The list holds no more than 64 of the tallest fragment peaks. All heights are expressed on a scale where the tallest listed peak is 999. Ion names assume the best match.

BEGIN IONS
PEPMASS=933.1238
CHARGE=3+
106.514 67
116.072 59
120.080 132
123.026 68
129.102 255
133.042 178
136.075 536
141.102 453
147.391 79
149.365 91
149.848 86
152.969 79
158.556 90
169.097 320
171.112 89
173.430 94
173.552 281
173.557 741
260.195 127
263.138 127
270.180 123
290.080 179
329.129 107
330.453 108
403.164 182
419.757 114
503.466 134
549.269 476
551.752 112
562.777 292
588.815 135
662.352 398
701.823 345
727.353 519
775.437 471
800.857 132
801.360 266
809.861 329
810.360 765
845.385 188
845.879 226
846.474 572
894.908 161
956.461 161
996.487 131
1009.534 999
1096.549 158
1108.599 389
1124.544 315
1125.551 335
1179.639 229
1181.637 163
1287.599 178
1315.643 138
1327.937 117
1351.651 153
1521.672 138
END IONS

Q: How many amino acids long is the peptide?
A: Residue count: 24.

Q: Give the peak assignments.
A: 260.195 = y2 +LK; 549.269 = y4 +C[Carbamidomethyl]E; 662.352 = y5 +I; 775.437 = y6 +L; 846.474 = y7 +A; 1009.534 = y8 +Y; 1108.599 = y9 +V; 1179.639 = y10 +A; 169.097 = b2 +PA; 329.129 = b3 +C[Carbamidomethyl]; 727.353 = b6 +ELR; 996.487 = b9 +PAT; 1124.544 = b10 +Q; 562.777 = b10^2; 1287.599 = b11 +Y; 701.823 = b12^2 +D; 809.861 = b14^2 +TD; 845.385 = b15^2 +A; 894.908 = b16^2 +V; 129.102 = y1-H2O; 800.857 = b14-H2O^2; 141.102 = a2; 1096.549 = a10; 171.112 = internal-AV; 263.138 = internal-VY; 290.080 = internal-C[Carbamidomethyl]E; 403.164 = internal-C[Carbamidomethyl]EL; 133.042 = Imm-C(cam); 136.075 = Imm-Y; 845.879 = b15^2 M+1; 1125.551 = b10 M+1

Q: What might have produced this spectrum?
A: PAC[Carbamidomethyl]ELRPATQYDTDAVYALIC[Carbamidomethyl]ELK (0.99)

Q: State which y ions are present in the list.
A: y2, y4, y5, y6, y7, y8, y9 and y10.

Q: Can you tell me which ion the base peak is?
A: The ion y8 gives the peak at m/z 1009.534; it corresponds to the last 8 residues (YALICELK), charge 1+.